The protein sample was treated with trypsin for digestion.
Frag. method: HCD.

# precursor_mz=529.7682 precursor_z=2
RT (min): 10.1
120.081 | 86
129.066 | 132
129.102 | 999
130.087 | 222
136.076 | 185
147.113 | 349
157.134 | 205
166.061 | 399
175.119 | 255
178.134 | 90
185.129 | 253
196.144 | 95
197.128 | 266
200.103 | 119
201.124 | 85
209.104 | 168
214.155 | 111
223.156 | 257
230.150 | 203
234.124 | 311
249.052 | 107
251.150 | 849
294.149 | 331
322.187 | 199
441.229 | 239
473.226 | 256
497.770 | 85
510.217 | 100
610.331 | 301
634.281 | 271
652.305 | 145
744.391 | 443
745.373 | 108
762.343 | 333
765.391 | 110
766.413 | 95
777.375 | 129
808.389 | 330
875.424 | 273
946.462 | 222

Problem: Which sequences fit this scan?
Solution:
* LHAQVTDM[Oxidation]K [near certain, 99%]

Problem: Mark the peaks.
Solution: [(129.102, "y1-H2O"), (130.087, "y1-NH3"), (147.113, "y1"), (223.156, "a2"), (230.150, "y2-CH4SO"), (251.150, "b2"), (294.149, "y2"), (322.187, "b3"), (441.229, "y8-CH4SO++"), (473.226, "y8++"), (497.770, "p-CH4SO++"), (744.391, "y7-CH4SO"), (765.391, "b7"), (808.389, "y7")]

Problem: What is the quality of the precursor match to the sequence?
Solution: By calculation the m/z is 529.7686, which means an error of -0.7 ppm.

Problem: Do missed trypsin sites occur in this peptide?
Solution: No, none.

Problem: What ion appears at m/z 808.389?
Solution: The peak at m/z 808.389 belongs to y7, i.e. the last 7 residues (AQVTDMK), charge 1+.